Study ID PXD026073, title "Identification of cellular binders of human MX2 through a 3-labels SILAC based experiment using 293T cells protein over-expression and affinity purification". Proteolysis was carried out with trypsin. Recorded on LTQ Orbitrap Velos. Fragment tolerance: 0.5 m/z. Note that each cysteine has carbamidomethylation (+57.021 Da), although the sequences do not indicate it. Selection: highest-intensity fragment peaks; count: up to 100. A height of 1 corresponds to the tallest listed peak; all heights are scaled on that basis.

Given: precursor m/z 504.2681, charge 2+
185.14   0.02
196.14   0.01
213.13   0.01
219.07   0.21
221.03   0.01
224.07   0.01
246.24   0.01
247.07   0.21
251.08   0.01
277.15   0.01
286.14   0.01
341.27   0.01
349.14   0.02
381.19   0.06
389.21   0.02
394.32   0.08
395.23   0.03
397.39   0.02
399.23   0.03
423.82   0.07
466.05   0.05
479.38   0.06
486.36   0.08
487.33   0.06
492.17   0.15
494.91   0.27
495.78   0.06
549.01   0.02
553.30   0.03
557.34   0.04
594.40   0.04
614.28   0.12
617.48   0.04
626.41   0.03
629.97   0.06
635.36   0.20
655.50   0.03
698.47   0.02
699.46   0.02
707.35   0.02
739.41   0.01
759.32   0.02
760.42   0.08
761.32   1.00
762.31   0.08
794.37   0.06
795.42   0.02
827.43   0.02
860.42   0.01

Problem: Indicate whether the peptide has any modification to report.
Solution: Yes, record a heavy SILAC label on K9.

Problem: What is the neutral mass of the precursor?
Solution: 1006.522 Da, from (m/z − 1.00728) × 2.

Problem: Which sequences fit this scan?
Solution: FVFGSESVK(+8.01)
Confidence: confident

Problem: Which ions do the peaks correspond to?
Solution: 219.07 is a2; 247.07 is b2; 381.19 is y7^2+; 394.32 is b3; 494.91 is precursor-H2O^2+; 557.34 is y5; 614.28 is y6; 761.32 is y7; 762.31 is y7 isotope

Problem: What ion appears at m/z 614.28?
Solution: The peak at m/z 614.28 belongs to y6, i.e. the last 6 residues (GSESVK), charge 1+.

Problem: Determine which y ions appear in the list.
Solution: y5, y6 and y7.

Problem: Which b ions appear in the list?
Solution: b2 and b3.

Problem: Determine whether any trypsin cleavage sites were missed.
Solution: Zero.